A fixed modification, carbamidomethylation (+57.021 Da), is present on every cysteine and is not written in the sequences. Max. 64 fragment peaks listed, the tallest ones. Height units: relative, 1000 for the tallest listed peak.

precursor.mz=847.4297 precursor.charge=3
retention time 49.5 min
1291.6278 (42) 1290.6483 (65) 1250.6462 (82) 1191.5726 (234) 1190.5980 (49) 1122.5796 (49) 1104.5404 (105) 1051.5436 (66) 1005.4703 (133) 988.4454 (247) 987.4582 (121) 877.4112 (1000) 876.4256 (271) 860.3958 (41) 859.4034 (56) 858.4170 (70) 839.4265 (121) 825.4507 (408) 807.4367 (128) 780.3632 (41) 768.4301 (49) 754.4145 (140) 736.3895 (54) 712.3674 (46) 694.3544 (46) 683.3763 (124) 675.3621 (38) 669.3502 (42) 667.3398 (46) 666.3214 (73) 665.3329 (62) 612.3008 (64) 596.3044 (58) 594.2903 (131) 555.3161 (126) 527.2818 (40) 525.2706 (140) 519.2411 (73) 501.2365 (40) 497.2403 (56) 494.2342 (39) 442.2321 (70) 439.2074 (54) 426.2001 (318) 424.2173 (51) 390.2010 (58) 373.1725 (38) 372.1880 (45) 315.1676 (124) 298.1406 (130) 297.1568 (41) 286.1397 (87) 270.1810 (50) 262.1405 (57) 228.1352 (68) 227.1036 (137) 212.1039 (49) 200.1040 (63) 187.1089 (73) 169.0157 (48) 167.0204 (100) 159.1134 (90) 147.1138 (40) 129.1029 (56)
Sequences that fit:
  GVLGDLQAAPEAQVSVQPNFQ[+0.9840]QDK, 85%
  GVLGDLQAAPEAQVSVQPN[+0.9840]FQQDK, 10%
These differ only in where the modification sits.
Modifications: deamidation on Q21; Formula: C110H174N30O39; Theoretical neutral mass: 2539.2554 Da; From protein: Prostaglandin-H2 D-isomerase (PTGDS, P41222); Position in protein: 15-38; Neutral mass: 2539.267 Da
Annotation, taking the likeliest candidate: a2 (129.10), y1 (147.11), int. VS-CO (159.11), int. VS (187.11), int. QA (200.10), int. PN (212.10), int. PE (227.10), int. QV (228.14), y2 (262.14), b3 (270.18), int. LGD (286.14), int. QVS-H2O (297.16), int. APE (298.14), int. QVS (315.17), y3-H2O (372.19), y3-NH3 (373.17), y3 (390.20), b5-H2O (424.22), int. PEAQ (426.20), y7^2 (439.21), b5 (442.23), y8-H2O^2 (494.23), y4-H2O (501.24), y4 (519.24), int. PEAQV (525.27), b6 (555.32), int. PEAQVS (612.30), y5 (666.32), b7 (683.38), b8 (754.41), y6 (780.36), b9-H2O (807.44), b9 (825.45), y15^2 (858.42), y7-H2O (859.40), y7 (877.41), y8-H2O (987.46), y8-NH3 (988.45), y8 (1005.47), b11 (1051.54), y9 (1104.54), b12 (1122.58), y10 (1191.57), b13 (1250.65), y11 (1290.65)

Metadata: The specimen is from Homo sapiens. The fragments were produced by HCD.